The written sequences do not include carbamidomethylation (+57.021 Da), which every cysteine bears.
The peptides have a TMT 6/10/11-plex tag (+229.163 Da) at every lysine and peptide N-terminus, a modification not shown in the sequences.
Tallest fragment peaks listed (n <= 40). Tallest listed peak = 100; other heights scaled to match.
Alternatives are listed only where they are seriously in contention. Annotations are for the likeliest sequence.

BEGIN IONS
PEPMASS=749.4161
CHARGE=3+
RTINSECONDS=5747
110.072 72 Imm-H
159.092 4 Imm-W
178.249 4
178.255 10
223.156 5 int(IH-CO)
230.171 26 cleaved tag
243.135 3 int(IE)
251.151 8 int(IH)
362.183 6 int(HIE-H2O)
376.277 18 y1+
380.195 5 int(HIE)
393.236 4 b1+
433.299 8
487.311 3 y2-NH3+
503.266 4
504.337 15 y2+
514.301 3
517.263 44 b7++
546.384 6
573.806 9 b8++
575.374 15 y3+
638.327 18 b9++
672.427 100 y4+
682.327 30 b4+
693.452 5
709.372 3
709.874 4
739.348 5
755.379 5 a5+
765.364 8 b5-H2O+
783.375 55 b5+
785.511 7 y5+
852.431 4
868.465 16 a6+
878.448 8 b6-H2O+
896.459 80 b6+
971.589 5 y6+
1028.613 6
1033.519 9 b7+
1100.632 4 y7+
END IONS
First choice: YSSDTIHIEWIPAQK (near certain, 99%)
Formula: C98[13C]8H162N22[15N]2O29
Monoisotopic mass: 2245.2149 Da
Explained intensity: 91%
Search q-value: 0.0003
Protein match: Single-stranded-DNA-specific exonuclease RecJ (Dhaf_3611, B8FQU1)

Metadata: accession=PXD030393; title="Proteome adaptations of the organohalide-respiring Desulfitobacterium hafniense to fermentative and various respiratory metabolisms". In terms of species, the sample is from Desulfitobacterium hafniense DCB-2. Experimental condition: strain: DCB-2; material: cells; extract: OFF-Gel peptide fraction; fraction: 05. Digestion protease: trypsin. Fragment spectra were generated by HCD and measured on Orbitrap Fusion Lumos.